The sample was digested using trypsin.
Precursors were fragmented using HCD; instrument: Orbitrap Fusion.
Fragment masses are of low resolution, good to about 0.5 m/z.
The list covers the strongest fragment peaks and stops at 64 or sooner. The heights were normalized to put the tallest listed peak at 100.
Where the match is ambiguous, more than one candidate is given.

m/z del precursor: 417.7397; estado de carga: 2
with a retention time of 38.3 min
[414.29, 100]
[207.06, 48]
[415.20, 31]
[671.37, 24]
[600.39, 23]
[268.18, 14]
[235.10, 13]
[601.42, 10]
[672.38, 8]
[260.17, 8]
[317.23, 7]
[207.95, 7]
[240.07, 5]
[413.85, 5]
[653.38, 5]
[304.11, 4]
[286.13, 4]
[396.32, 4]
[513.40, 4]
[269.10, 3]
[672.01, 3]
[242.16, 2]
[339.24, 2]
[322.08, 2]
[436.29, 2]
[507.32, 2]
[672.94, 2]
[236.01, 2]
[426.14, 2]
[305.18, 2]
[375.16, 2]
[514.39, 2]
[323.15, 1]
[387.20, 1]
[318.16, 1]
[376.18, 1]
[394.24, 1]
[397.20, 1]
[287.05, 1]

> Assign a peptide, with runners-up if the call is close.
YASVPGLK (prob. 99%)

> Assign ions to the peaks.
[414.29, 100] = y4
[207.06, 48] = a2
[415.20, 31] = y4 iso1
[671.37, 24] = y7
[600.39, 23] = y6
[268.18, 14] = unknown
[235.10, 13] = b2
[601.42, 10] = y6 iso1
[672.38, 8] = unknown
[260.17, 8] = y2
[317.23, 7] = y3
[207.95, 7] = unknown
[240.07, 5] = unknown
[413.85, 5] = unknown
[653.38, 5] = y7-H2O
[304.11, 4] = b3-H2O
[286.13, 4] = unknown
[396.32, 4] = y4-H2O
[513.40, 4] = y5
[269.10, 3] = unknown
[672.01, 3] = unknown
[242.16, 2] = y2-H2O
[339.24, 2] = unknown
[322.08, 2] = b3
[436.29, 2] = unknown
[507.32, 2] = unknown
[672.94, 2] = unknown
[236.01, 2] = unknown
[426.14, 2] = unknown
[305.18, 2] = unknown
[375.16, 2] = unknown
[514.39, 2] = y5 iso1
[323.15, 1] = unknown
[387.20, 1] = unknown
[318.16, 1] = unknown
[376.18, 1] = unknown
[394.24, 1] = unknown
[397.20, 1] = unknown
[287.05, 1] = unknown

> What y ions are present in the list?
y2, y3, y4, y5, y6 and y7.

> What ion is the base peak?
Identity of m/z 414.29: y4 - the last 4 residues (PGLK), charge 1+.

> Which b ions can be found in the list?
b2 and b3.